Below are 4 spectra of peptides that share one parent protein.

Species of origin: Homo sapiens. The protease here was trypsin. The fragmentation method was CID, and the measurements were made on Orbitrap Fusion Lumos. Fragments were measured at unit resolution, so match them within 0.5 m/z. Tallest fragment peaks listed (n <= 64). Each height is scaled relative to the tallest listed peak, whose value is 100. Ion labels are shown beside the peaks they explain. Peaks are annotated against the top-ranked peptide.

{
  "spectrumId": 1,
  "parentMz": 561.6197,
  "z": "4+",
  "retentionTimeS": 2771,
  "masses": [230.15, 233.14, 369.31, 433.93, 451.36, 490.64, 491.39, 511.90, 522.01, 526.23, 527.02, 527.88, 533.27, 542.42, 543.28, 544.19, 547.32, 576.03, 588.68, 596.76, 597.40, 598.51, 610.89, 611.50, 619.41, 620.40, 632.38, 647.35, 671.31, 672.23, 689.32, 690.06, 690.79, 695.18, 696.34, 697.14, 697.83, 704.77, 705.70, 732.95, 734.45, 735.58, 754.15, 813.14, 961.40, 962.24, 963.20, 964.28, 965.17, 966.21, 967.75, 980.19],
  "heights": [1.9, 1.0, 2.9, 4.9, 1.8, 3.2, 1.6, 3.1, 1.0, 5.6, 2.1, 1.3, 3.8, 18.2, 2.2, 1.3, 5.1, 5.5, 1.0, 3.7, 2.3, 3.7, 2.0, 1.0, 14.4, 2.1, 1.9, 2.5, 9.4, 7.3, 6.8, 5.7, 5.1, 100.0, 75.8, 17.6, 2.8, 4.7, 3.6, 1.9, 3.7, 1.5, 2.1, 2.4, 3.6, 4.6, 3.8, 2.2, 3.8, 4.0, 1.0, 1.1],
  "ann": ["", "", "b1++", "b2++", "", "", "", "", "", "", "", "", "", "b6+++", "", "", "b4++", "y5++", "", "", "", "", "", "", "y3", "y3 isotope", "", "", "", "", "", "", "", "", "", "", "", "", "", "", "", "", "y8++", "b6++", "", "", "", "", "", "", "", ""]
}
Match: [TMTpro]-K[TMTpro]ENIVK[TMTpro]PAK[TMTpro] (almost certain, 99%)

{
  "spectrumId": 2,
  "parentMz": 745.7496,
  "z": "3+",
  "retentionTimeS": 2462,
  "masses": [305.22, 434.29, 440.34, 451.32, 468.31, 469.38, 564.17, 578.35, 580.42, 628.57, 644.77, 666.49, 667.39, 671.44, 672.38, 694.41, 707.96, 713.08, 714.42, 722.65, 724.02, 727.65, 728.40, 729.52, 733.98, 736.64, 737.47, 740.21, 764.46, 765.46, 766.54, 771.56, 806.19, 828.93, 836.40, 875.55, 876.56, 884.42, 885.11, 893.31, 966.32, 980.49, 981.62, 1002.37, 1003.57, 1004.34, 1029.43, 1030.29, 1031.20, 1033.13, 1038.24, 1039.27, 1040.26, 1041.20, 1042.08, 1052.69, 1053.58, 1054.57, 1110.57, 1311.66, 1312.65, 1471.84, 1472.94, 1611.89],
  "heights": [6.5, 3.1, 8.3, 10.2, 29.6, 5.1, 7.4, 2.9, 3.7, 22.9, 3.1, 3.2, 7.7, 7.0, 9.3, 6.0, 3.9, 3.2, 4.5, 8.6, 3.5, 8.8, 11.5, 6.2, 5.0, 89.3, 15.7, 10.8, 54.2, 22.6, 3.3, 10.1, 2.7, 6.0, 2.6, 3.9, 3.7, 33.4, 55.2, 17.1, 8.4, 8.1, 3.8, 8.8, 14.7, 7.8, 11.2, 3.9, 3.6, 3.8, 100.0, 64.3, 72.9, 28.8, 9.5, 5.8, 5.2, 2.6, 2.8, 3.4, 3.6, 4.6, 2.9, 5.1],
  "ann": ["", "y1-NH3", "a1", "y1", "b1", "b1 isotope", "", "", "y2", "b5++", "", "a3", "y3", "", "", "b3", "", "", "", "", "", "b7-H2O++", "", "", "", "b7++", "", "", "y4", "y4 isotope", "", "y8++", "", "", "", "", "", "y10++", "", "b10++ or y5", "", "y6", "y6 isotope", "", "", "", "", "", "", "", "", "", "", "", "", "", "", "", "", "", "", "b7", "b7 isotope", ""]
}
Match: [TMTpro]-YPEK[TMTpro]ESEPSEK[TMTpro] (almost certain, 99%)

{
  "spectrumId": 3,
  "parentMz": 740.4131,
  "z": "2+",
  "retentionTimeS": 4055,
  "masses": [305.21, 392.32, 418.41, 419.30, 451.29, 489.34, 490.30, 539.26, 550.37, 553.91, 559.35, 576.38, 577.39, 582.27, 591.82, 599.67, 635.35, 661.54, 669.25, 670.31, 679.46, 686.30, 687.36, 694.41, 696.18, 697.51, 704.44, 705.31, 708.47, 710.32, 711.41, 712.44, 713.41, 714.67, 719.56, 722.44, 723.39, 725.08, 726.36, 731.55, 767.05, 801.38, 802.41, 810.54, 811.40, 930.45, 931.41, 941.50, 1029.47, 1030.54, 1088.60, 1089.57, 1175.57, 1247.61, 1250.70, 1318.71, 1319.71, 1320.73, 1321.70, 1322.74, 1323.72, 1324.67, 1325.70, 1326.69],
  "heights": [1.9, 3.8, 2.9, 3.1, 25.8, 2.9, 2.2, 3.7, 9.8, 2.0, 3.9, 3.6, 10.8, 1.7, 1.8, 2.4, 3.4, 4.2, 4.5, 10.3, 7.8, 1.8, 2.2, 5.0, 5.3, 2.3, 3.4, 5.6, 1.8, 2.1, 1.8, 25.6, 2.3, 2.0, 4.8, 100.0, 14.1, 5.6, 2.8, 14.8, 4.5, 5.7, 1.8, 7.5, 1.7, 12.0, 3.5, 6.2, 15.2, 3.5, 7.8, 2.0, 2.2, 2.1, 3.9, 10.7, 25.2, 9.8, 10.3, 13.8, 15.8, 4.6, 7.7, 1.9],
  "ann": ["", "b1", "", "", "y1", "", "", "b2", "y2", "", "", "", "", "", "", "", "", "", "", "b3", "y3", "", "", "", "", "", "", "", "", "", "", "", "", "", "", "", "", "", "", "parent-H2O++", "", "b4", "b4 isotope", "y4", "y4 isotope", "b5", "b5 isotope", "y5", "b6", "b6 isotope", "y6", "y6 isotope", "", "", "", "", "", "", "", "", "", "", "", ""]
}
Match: [TMTpro]-SFMMEVK[TMTpro] (almost certain, 99%)

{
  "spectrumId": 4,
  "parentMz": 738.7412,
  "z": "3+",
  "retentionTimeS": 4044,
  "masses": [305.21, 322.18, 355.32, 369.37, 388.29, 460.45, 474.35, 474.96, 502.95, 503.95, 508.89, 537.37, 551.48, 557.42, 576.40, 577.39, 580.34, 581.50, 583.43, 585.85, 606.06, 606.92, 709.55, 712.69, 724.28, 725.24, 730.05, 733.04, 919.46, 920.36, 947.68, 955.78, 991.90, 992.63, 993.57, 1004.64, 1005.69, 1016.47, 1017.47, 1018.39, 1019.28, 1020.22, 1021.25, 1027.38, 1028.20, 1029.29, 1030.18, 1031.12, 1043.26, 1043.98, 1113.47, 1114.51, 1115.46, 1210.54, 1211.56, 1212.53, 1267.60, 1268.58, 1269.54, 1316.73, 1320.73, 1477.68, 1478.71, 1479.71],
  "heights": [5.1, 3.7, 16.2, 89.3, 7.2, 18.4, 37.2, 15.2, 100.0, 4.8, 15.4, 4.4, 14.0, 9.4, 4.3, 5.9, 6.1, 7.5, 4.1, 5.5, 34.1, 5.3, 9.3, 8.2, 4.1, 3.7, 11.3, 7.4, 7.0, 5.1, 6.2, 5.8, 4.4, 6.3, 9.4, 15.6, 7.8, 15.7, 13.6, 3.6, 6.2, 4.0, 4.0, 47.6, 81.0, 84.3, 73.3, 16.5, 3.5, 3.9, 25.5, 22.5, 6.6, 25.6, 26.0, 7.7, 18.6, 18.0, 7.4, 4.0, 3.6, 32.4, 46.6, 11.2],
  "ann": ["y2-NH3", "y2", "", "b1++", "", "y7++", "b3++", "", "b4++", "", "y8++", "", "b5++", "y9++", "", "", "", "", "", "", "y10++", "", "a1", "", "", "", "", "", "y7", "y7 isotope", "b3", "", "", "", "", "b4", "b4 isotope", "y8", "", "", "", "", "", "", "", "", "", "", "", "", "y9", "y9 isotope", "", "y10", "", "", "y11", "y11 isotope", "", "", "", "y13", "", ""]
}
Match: [TMTpro]-K[TMTpro]PLGPPPPSYTC[Methylthio]FR (almost certain, 99%)

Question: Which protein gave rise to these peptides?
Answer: E3 ubiquitin-protein ligase RBBP6 (RBBP6, Q7Z6E9).